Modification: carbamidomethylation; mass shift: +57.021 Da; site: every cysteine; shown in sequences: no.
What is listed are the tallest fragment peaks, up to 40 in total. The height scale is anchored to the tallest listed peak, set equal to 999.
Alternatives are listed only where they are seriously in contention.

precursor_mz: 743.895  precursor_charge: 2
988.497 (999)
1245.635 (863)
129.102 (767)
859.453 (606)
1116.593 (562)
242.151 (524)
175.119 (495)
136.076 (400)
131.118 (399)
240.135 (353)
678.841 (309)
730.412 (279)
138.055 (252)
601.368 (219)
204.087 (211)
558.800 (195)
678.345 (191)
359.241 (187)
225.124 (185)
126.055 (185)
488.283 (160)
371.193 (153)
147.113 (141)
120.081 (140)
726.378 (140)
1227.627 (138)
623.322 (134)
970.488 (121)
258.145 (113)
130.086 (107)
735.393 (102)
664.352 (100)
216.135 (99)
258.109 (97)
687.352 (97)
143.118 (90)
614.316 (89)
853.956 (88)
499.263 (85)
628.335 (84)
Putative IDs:
1. LQEKEEEIEAIR	confident
Elemental formula: C63H107N17O24
Monoisotopic mass: 1485.7675 Da
Backbone bonds with an ion: 10 of 11
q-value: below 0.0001
Residues the ladder does not order: A10-I11
Assignments:
988.497 (999) = y8
1245.635 (863) = y10
129.102 (767) = unknown
859.453 (606) = y7
1116.593 (562) = y9
242.151 (524) = b2
175.119 (495) = y1
136.076 (400) = unknown
131.118 (399) = unknown
240.135 (353) = internal-EK-H2O
678.841 (309) = y11-NH3 2+
730.412 (279) = y6
138.055 (252) = unknown
601.368 (219) = y5
204.087 (211) = unknown
558.800 (195) = y9 2+
678.345 (191) = y11-H2O 2+
359.241 (187) = y3
225.124 (185) = b2-NH3
126.055 (185) = unknown
488.283 (160) = y4
371.193 (153) = b3
147.113 (141) = unknown
120.081 (140) = unknown
726.378 (140) = unknown
1227.627 (138) = y10-H2O
623.322 (134) = y10 2+
970.488 (121) = y8-H2O
258.145 (113) = internal-EK
130.086 (107) = unknown
735.393 (102) = unknown
664.352 (100) = unknown
216.135 (99) = unknown
258.109 (97) = internal-QE
687.352 (97) = y11 2+
143.118 (90) = unknown
614.316 (89) = y10-H2O 2+
853.956 (88) = unknown
499.263 (85) = unknown
628.335 (84) = b5

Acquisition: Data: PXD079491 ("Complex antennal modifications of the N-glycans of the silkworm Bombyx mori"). Sample source (organism): Bombyx mori. Sample details: extract: HILIC glycopeptide enrichment, trypsin in-solution digest. Cleavage enzyme: trypsin. The instrument in this experiment was Q Exactive HF; ions were fragmented by HCD.